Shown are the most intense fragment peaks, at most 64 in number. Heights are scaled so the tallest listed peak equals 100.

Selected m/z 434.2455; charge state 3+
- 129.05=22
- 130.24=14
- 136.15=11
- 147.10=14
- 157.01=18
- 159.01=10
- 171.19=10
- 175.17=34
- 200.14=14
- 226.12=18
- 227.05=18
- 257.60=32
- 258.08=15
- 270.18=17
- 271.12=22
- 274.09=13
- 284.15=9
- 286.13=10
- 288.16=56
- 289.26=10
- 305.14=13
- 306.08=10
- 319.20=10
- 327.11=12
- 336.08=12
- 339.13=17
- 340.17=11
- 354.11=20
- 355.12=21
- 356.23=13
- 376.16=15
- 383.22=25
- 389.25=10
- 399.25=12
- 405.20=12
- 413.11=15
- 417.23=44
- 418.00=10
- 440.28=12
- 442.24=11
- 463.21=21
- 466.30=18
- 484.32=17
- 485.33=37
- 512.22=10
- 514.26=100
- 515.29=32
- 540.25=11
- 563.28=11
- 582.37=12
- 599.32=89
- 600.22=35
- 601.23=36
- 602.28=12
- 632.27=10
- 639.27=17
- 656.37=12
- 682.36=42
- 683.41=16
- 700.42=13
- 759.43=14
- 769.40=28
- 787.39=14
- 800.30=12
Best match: RLLTDTSPELR
P(correct): 99%
PTMs: none; Formula: C55H97N17O19; Error: +0.0 ppm; Backbone bonds with an ion: 9 of 10; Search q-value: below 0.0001; Protein: ABC-1 (Tery_3296, Q10ZC0); Measured neutral mass: 1299.715 Da; Order not shown by the fragments: R1-L2
Assignments: 514.26 is y4 | 599.32 is b5 | 288.16 is y2 | 417.23 is y3 | 682.36 is b6-18 | 601.23 is y5 | 600.22 is b5 M+1 | 175.17 is y1 | 257.60 is y4^2 | 515.29 is y4 M+1 | 769.40 is b7-18 | 383.22 is b3 | 271.12 is y2-17 | 129.05 is a1 | 466.30 is b4-18 | 484.32 is b4 | 270.18 is b2 | 683.41 is b6-18 M+1 | 787.39 is b7 | 700.42 is b6 | 602.28 is y5 M+1 | 399.25 is y3-18

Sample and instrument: The sample is from Trichodesmium erythraeum IMS101. The sample: strain: IMS101. Protease: trypsin. The mass spectrometer was Orbitrap Fusion. Fragment m/z values are accurate only to about 0.5.